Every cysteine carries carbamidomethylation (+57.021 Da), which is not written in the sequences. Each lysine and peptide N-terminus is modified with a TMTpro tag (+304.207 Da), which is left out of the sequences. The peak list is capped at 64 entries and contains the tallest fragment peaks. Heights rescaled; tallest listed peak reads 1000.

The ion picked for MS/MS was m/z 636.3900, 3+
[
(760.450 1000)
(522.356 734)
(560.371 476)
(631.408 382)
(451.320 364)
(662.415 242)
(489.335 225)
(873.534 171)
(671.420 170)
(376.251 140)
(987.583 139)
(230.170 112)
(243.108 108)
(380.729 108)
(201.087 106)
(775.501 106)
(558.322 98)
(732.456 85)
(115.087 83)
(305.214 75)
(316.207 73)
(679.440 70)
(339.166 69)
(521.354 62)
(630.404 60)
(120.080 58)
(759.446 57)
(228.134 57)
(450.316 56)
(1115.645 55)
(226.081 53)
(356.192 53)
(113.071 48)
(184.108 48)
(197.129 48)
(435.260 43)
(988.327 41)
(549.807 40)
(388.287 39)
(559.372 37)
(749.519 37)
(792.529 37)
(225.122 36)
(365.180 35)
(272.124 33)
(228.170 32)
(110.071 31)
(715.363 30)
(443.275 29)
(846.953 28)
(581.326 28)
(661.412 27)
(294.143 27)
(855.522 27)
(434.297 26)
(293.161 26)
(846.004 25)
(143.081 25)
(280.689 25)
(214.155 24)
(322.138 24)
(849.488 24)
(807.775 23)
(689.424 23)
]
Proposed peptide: ALAAELNQLR[Deamidated]AK (0.90)
PTMs: citrullination on R10; Molecular formula: C72[13C]14H149N19[15N]4O24; Calculated monoisotopic mass: 1906.1497 Da; Mass error: -0.8 ppm; Bond coverage: 11 of 11; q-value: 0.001; From protein: Glial fibrillary acidic protein (GFAP, P14136); Order not shown by the fragments: none
Marked peaks: y1 451.320, y2 522.356, y3 679.440, y4 792.529, b1 376.251, b2 489.335, b3 560.371, b4 631.408, b5 760.450, b6 873.534, b7 987.583, b8 1115.645, y1-NH3 434.297, y3-NH3 662.415, y4-NH3 775.501, b6-H2O 855.522, a5 732.456, internal AA-CO 115.087, internal AA 143.081, internal AE 201.087, internal LN 228.134, internal NQ 243.108, internal AAE 272.124, internal LNQ 356.192, whole tag 305.214

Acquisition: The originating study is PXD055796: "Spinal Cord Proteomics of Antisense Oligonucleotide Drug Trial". This sample is of Homo sapiens origin. Urea lysis, LysC/trypsin digestion, HLB desalting, TMT labelling with a pooled internal standard per batch, high-pH reversed-phase offline fractionation, nano C18 180-min gradient, data-dependent HCD MS/MS on Orbitrap Astral. Experimental condition: run type: fraction series; material: spinal cord tissue; extract: high-pH reversed-phase peptide fraction; fraction: 05. Protease: trypsin. Run on Orbitrap Astral, fragmented with HCD.